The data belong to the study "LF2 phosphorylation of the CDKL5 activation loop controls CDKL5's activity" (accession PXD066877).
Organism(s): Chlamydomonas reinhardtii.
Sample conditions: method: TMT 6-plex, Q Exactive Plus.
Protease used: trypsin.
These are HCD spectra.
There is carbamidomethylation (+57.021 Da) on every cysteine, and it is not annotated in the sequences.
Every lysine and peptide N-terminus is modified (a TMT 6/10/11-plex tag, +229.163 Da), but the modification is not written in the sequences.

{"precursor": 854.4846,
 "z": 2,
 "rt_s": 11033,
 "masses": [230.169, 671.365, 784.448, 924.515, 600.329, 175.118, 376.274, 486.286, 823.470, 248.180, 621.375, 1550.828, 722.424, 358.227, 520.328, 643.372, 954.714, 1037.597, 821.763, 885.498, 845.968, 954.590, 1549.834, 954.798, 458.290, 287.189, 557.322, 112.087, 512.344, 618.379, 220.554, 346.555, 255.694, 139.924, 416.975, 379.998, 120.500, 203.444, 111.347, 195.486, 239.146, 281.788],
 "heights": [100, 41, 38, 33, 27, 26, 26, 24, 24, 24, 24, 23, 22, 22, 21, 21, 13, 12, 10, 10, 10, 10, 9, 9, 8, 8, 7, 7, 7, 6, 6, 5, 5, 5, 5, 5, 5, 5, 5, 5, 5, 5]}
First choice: GAQNALTTTTGSK
Match confidence: almost certain, 99%
Precursor error: -1.3 ppm
Intensity explained: 69%
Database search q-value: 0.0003
Neutral mass: 1706.955 Da
Fragment ions:
y1 376.274
y3 520.328
y4 621.375
y5 722.424
y6 823.470
y7 924.515
y8 1037.597
b1 287.189
b2 358.227
b3 486.286
b4 600.329
b5 671.365
b6 784.448
b7 885.498
a3 458.290
a5 643.372
parent-NH3²⁺ 845.968
intact tag 230.169